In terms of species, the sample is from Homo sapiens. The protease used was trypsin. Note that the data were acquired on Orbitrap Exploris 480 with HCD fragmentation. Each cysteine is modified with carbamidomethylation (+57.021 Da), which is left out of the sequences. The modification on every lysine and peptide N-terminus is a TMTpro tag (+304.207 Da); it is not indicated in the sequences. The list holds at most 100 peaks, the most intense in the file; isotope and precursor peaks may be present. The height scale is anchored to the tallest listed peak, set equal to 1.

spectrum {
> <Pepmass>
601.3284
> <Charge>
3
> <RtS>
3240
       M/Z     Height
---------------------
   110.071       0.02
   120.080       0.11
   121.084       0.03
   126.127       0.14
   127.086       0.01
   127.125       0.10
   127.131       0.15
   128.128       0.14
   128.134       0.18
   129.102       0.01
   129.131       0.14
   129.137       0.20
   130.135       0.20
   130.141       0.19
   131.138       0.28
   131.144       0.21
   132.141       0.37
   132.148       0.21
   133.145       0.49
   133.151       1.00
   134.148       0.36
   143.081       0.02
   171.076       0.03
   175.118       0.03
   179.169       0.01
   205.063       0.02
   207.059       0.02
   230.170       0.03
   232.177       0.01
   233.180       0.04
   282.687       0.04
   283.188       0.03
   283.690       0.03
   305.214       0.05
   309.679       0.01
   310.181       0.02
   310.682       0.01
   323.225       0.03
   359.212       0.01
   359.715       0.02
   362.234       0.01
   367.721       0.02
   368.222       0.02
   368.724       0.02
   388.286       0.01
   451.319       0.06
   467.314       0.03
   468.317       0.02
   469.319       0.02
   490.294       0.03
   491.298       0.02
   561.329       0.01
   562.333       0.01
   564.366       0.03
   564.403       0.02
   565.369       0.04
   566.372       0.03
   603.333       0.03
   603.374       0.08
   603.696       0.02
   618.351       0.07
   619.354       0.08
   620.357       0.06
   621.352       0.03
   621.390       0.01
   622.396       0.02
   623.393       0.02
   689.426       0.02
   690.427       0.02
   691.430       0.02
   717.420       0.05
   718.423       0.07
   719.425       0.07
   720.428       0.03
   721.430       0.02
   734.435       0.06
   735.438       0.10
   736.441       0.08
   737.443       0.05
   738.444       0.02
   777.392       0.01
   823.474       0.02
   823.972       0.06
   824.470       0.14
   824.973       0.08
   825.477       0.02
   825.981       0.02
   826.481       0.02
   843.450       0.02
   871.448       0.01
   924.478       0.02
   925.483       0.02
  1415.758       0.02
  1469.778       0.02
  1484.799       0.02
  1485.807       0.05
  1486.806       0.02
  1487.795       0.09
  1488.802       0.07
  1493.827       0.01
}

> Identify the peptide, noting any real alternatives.
GQAGVM(ox)GFP(ox)GP(ox)K
Probability: 0.90

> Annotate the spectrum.
120.080 is imm F | 121.084 is imm F isotope | 126.127 is reporter ion | 127.125 is reporter ion | 127.131 is reporter ion | 128.128 is reporter ion | 128.134 is reporter ion | 129.131 is reporter ion | 129.137 is reporter ion | 130.135 is reporter ion | 130.141 is reporter ion | 131.138 is reporter ion | 131.144 is reporter ion | 132.141 is reporter ion | 132.148 is reporter ion | 133.145 is reporter ion | 133.151 is reporter ion | 134.148 is reporter ion | 282.687 is y2 2+ | 283.188 is y2 2+ isotope | 305.214 is intact tag | 359.212 is y4-NH3 2+ | 362.234 is b1 | 367.721 is y4 2+ | 451.319 is y1 | 490.294 is b2 | 561.329 is b3 | 564.366 is y2 | 603.374 is y3-H2O | 618.351 is b4 | 621.390 is y3 | 689.426 is a5 | 717.420 is b5 | 734.435 is y4

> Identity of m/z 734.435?
For m/z 734.435, the assignment is y4: the last 4 residues (PGPK), charge 1+.

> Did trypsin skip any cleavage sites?
There are none.